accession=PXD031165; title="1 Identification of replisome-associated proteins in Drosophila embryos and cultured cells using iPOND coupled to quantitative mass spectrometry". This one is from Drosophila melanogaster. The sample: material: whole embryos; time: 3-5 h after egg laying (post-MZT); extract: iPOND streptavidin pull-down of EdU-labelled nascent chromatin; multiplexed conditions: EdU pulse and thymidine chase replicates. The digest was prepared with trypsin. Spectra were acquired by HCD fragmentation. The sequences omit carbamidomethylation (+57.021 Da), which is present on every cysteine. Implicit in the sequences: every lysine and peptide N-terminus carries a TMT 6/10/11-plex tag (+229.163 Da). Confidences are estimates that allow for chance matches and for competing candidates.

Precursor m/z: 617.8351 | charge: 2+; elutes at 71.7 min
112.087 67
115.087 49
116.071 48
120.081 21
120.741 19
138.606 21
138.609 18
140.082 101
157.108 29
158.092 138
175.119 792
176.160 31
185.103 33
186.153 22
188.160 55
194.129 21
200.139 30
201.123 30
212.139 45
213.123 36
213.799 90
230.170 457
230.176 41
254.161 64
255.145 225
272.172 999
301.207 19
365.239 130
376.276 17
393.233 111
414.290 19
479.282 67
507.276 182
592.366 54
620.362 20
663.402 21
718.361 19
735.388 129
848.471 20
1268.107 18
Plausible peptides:
1. YNIDLDPR	confident, 99%
Mods: only the fixed ones | Formula: C52[13C]4H88N13[15N]O17 | Calculated monoisotopic mass: 1233.6556 Da | Precursor mass error: +0.0 ppm | Share of listed intensity explained: 81% | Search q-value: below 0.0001 | Protein: Casein kinase II subunit alpha (CkIIalpha, P08181) | Residues: 259-266 | Protein's organism: Drosophila melanogaster | Measured neutral mass: 1233.656 Da | Residues the ladder does not order: none
Ion assignments: 272.172 = y2; 175.119 = y1; 230.170 = tag ion; 255.145 = y2-NH3; 507.276 = b2; 158.092 = y1-NH3; 365.239 = a1; 735.388 = b4; 393.233 = b1; 479.282 = a2; 112.087 = imm R-NH3; 254.161 = y2-H2O; 592.366 = a3; 157.108 = y1-H2O; 620.362 = b3; 848.471 = b5; 718.361 = b4-NH3